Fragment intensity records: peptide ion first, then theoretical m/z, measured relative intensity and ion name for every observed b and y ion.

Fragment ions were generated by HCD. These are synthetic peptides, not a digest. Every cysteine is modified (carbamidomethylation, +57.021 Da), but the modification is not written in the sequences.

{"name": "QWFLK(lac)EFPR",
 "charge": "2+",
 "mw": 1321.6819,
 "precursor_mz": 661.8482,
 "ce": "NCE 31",
 "data": {"175.119": [21, "y1"], "272.172": [31, "y2"], "315.145": [49, "b2"], "374.703": [26, "y5^2+"], "419.240": [46, "y3"], "431.245": [9, "y6^2+"], "462.214": [12, "b3"], "548.283": [54, "y4"], "575.298": [5, "b4"], "748.399": [77, "y5"], "861.483": [52, "y6"], "1008.551": [100, "y7"], "1194.631": [2, "y8"]}}

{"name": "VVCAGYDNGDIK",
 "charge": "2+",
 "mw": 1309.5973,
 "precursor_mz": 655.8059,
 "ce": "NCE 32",
 "data": {"147.113": [33, "y1"], "199.144": [54, "b2"], "260.197": [42, "y2"], "359.175": [27, "b3"], "375.224": [17, "y3"], "430.212": [8, "b4"], "432.245": [10, "y4"], "441.204": [4, "y8^2+"], "476.722": [3, "y9^2+"], "546.288": [40, "y5"], "556.737": [11, "y10^2+"], "606.272": [1, "y11^2+"], "661.315": [54, "y6"], "765.324": [3, "b7"], "824.378": [13, "y7"], "879.367": [1, "b8"], "881.400": [100, "y8"], "952.437": [93, "y9"], "1112.468": [62, "y10"], "1211.536": [3, "y11"]}}

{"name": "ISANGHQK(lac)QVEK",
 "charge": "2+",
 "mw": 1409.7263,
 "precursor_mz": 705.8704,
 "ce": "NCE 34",
 "data": {"147.113": [72, "y1"], "201.123": [39, "b2"], "276.155": [50, "y2"], "484.762": [30, "y7^2+"], "570.294": [25, "y9^2+"], "605.812": [69, "y10^2+"], "649.328": [100, "y11^2+"], "703.398": [55, "y5"], "708.342": [67, "b7"], "831.457": [36, "y6"], "908.458": [27, "b8"], "968.516": [37, "y7"], "1025.537": [57, "y8"], "1036.517": [51, "b9"], "1139.580": [42, "y9"]}}

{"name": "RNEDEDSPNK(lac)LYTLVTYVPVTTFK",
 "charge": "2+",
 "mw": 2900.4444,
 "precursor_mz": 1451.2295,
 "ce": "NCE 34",
 "data": {"147.113": [8, "y1"], "294.181": [19, "y2"], "395.229": [19, "y3"], "400.194": [3, "b3"], "496.277": [32, "y4"], "515.221": [19, "b4"], "644.263": [7, "b5"], "692.398": [100, "y6"], "759.290": [62, "b6"], "767.344": [9, "b12^2+"], "791.466": [11, "y7"], "817.868": [14, "b13^2+"], "846.322": [14, "b7"], "874.410": [2, "b14^2+"], "923.945": [3, "b15^2+"], "954.529": [5, "y8"], "974.468": [4, "b16^2+"], "1055.577": [8, "y9"], "1057.418": [10, "b9"], "1154.646": [4, "y10"], "1257.534": [13, "b10"], "1370.618": [15, "b11"], "1531.841": [3, "y13"], "1533.682": [9, "b12"], "1634.729": [4, "b13"], "1747.813": [6, "b14"], "1846.882": [3, "b15"]}}

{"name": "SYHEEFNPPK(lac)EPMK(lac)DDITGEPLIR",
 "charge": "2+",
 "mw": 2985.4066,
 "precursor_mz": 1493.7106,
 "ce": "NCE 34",
 "data": {"175.119": [30, "y1"], "388.162": [100, "b3"], "498.340": [58, "y4"], "517.204": [74, "b4"], "646.247": [92, "b5"], "684.404": [21, "y6"], "793.315": [58, "b6"], "898.536": [49, "y8"], "907.358": [66, "b7"], "1004.411": [19, "b8"], "1013.563": [39, "y9"], "1040.535": [19, "y17^2+"], "1556.799": [51, "y13"]}}

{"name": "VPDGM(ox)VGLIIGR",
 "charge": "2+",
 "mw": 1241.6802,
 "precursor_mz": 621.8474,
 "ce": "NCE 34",
 "data": {"175.119": [100, "y1"], "197.128": [35, "b2"], "232.140": [11, "y2"], "312.155": [28, "b3"], "345.224": [13, "y3"], "572.313": [49, "y11^2+"], "628.414": [29, "y6"], "727.482": [19, "y7"], "931.539": [14, "y9"], "1046.566": [22, "y10"]}}

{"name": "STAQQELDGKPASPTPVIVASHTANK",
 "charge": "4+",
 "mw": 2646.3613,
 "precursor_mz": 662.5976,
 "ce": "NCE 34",
 "data": {"147.113": [32, "y1"], "189.087": [59, "b2"], "261.156": [13, "y2"], "332.193": [14, "y3"], "388.183": [11, "b4"], "414.222": [15, "y8^2+"], "433.241": [21, "y4"], "470.764": [12, "y9^2+"], "568.825": [100, "y11^2+"], "570.299": [20, "y5"], "645.284": [12, "b6"], "657.320": [51, "b13^2+"], "657.331": [51, "y6"], "667.875": [15, "y13^2+"], "728.369": [82, "y7"], "795.436": [43, "y16^2+"], "827.437": [95, "y8"], "940.521": [65, "y9"], "1039.589": [19, "y10"], "1066.571": [12, "y21^2+"], "1136.642": [70, "y11"], "1334.743": [12, "y13"]}}

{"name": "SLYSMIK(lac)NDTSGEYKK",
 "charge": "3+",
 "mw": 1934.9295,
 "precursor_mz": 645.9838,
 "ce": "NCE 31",
 "data": {"147.113": [56, "y1"], "201.123": [82, "b2"], "275.208": [14, "y2"], "364.187": [21, "b3"], "438.271": [18, "y3"], "451.219": [24, "b4"], "582.259": [2, "b5"], "613.292": [9, "b10^2+"], "621.304": [84, "y10^2+"], "624.335": [20, "y5"], "677.846": [80, "y11^2+"], "695.343": [3, "b6"], "711.367": [39, "y6"], "743.366": [5, "y12^2+"], "786.882": [91, "y13^2+"], "812.415": [50, "y7"], "831.372": [5, "b14^2+"], "868.414": [100, "y14^2+"], "927.442": [5, "y8"], "1041.485": [56, "y9"], "1241.601": [68, "y10"], "1354.685": [16, "y11"]}}

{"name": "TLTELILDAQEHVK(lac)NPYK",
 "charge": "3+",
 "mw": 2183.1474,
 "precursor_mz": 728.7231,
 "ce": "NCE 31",
 "data": {"147.113": [63, "y1"], "215.139": [100, "b2"], "310.176": [14, "y2"], "316.187": [13, "b3"], "407.229": [49, "y3"], "445.229": [28, "b4"], "521.272": [25, "y4"], "643.330": [8, "y10^2+"], "700.844": [24, "y11^2+"], "721.388": [38, "y5"], "757.386": [57, "y12^2+"], "813.928": [41, "y13^2+"], "820.456": [26, "y6"], "870.470": [34, "y14^2+"], "934.991": [20, "y15^2+"], "957.515": [11, "y7"], "985.515": [42, "y16^2+"], "1086.558": [6, "y8"], "1214.616": [8, "y9"], "1227.647": [6, "b11"], "1285.654": [4, "y10"], "1400.680": [19, "y11"], "1463.774": [1, "b13"], "1513.765": [19, "y12"]}}

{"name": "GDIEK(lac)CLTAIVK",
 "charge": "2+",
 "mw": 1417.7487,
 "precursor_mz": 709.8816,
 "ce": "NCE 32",
 "data": {"147.113": [100, "y1"], "173.056": [13, "b2"], "246.181": [75, "y2"], "286.140": [60, "b3"], "359.265": [29, "y3"], "388.168": [1, "b6^2+"], "415.182": [23, "b4"], "430.302": [45, "y4"], "530.753": [1, "b9^2+"], "531.350": [46, "y5"], "615.298": [23, "b5"], "636.829": [1, "b11^2+"], "644.434": [44, "y6"], "681.371": [2, "y11^2+"], "775.329": [1, "b6"], "888.413": [1, "b7"]}}

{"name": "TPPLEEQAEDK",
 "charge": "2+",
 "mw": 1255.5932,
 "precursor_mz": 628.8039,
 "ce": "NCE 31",
 "data": {"147.113": [50, "y1"], "199.108": [42, "b2"], "262.140": [15, "y2"], "296.160": [8, "b3"], "391.182": [4, "y3"], "409.245": [2, "b4"], "462.219": [8, "y4"], "529.754": [21, "y9^2+"], "538.287": [9, "b5"], "578.280": [100, "y10^2+"], "590.278": [10, "y5"], "719.321": [10, "y6"], "848.363": [24, "y7"], "961.447": [12, "y8"], "1058.500": [72, "y9"], "1110.495": [3, "b10"], "1155.553": [1, "y10"]}}

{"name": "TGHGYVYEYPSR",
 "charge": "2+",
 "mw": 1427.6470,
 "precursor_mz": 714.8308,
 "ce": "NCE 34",
 "data": {"175.119": [18, "y1"], "296.135": [29, "b3"], "353.157": [17, "b4"], "359.204": [16, "y3"], "457.224": [4, "y7^2+"], "516.220": [17, "b5"], "522.267": [32, "y4"], "615.289": [10, "b6"], "635.796": [26, "y10^2+"], "651.310": [10, "y5"], "814.373": [45, "y6"], "913.441": [35, "y7"], "1076.505": [36, "y8"], "1133.526": [100, "y9"]}}

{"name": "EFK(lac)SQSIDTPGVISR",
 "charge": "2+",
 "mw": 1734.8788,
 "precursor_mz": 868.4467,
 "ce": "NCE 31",
 "data": {"175.119": [24, "y1"], "262.151": [30, "y2"], "277.118": [3, "b2"], "365.216": [1, "y7^2+"], "375.235": [50, "y3"], "474.303": [6, "y4"], "477.234": [52, "b3"], "522.788": [1, "y10^2+"], "531.325": [21, "y5"], "564.266": [7, "b4"], "628.378": [97, "y6"], "681.333": [4, "b12^2+"], "692.325": [2, "b5"], "729.425": [76, "y7"], "844.452": [69, "y8"], "892.441": [2, "b7"], "957.536": [26, "y9"], "1044.568": [80, "y10"], "1172.627": [18, "y11"], "1205.568": [2, "b10"], "1259.659": [100, "y12"], "1459.775": [5, "y13"], "1561.774": [1, "b14"]}}